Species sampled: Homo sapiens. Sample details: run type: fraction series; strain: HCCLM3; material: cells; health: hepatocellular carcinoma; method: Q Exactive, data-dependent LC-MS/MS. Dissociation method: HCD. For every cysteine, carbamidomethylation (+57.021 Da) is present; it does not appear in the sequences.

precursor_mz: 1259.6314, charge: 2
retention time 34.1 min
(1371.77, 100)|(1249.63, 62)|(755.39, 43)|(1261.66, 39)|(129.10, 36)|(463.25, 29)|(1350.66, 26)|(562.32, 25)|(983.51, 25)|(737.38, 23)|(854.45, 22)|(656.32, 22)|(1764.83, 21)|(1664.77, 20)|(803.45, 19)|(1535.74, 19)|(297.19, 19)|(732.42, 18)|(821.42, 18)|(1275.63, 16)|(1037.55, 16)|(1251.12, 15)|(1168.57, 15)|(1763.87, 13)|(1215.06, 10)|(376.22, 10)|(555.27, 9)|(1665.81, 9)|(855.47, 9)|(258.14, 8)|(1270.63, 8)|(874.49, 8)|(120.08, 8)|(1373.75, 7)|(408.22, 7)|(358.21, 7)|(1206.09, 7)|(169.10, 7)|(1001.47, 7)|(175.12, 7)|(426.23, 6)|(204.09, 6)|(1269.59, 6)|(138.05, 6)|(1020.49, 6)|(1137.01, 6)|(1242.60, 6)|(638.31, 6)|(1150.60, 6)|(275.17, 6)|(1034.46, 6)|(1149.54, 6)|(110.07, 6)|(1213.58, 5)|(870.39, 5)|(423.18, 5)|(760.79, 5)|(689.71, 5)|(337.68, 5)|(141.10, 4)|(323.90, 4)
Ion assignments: 275.17 y2, 376.22 y3, 463.25 y4, 562.32 y5, 732.42 y7, 803.45 y8, 874.49 y9, 1037.55 y10, 1249.63 y12, 1350.66 y13, 1535.74 y15, 1664.77 y16, 1763.87 y17, 169.10 b2, 297.19 b3, 426.23 b4, 555.27 b5, 656.32 b6, 755.39 b7, 854.45 b8, 983.51 b9, 1168.57 b11, 129.10 y1-18, 258.14 y2-17, 358.21 y3-18, 408.22 b4-18, 638.31 b6-18, 737.38 b7-18, 141.10 a2, 1251.12 parent-17(2+)
Candidates, best first:
#1 PAKEETVVENATPDYAAGLVSTQK, 0.99
Modifications: none
Formula: C109H176N28O40
Calculated monoisotopic mass: 2517.2599 Da
Matched intensity: 60%
Bond coverage: 18 of 23
Species: Homo sapiens